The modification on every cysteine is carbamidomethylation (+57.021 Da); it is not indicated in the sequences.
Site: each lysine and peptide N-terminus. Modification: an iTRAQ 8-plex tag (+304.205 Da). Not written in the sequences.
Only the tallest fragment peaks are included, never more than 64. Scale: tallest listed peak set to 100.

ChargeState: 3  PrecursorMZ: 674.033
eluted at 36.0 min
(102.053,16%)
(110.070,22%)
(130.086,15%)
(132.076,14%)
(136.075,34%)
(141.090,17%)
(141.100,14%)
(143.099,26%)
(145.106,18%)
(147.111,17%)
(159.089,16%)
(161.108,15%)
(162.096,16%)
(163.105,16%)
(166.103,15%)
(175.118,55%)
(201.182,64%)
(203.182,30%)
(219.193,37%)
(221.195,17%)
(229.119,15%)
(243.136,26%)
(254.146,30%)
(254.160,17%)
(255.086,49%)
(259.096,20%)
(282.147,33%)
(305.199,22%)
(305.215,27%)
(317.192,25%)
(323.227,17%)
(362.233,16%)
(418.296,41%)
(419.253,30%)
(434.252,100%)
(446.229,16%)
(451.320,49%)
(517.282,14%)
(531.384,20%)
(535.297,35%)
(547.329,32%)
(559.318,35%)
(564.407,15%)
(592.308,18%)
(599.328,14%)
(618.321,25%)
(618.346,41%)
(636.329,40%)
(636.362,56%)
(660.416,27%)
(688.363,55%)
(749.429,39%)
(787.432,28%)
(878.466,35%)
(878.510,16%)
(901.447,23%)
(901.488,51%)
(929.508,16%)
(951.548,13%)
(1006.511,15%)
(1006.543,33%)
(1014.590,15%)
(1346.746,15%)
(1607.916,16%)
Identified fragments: {"y1": 175.118, "y3": 317.192, "y4": 446.229, "y5": 559.318, "y6": 688.363, "y7": 787.432, "y8": 901.488, "y11²⁺": 636.329, "b1": 434.252, "b2": 535.297, "b3": 636.362, "b4": 749.429, "b5": 878.466, "b6": 1006.543, "b2-H2O": 517.282, "b3-H2O": 618.346, "immonium E": 102.053}
Call: ETTIEQLNVELEAAR
Assignment confidence: almost certain
Other contenders: none in contention
Intensity explained: 38%; Backbone bonds with an ion: 13 of 14; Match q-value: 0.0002; Neutral mass: 2019.077 Da

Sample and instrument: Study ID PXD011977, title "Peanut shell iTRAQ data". The biological material was derived from Arachis hypogaea. Conditions of this sample: run type: fraction series; material: shell; extract: high-pH reversed-phase peptide fraction; itraq channels: mixed treatment conditions. Cleaved with trypsin. For these measurements the instrument was TripleTOF 5600.